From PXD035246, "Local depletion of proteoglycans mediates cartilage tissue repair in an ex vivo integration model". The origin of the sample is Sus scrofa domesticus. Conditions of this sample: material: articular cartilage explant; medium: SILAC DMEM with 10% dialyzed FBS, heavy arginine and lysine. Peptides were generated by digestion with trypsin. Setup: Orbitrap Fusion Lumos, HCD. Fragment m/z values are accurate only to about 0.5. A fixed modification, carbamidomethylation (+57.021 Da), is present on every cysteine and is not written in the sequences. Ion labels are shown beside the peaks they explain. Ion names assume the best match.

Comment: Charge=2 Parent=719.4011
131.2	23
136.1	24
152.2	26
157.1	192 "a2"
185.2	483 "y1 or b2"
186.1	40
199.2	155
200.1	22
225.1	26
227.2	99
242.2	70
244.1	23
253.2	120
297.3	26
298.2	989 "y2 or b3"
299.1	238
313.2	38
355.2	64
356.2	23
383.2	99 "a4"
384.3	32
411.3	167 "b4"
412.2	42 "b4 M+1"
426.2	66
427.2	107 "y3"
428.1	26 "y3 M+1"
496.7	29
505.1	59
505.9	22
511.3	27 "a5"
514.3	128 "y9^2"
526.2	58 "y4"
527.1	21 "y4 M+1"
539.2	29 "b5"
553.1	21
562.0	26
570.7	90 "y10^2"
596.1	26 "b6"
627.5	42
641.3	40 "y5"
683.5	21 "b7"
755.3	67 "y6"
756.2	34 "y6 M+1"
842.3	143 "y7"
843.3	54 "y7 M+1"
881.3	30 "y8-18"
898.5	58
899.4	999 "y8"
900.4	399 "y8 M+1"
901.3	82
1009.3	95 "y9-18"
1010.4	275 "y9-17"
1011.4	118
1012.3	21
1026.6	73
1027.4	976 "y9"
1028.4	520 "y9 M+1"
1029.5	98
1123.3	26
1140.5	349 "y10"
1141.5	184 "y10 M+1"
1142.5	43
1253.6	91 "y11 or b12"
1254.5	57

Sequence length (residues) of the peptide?
Residues: 13.

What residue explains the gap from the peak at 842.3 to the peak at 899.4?
The two peaks differ by 57.1; this matches glycine (G), residue mass 57.0.

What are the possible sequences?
{"ALLIQGSNDVEIR(+10.01)": "99%"}

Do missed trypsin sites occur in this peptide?
Missed cleavages: none.

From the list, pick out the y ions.
y3, y4, y5, y6, y7, y8, y9 and y10.

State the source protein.
Collagen type II alpha 1 chain (COL2A1, A0A8D0WGK8), residues 1410 to 1422 (not unique: other genes encoding it, 3).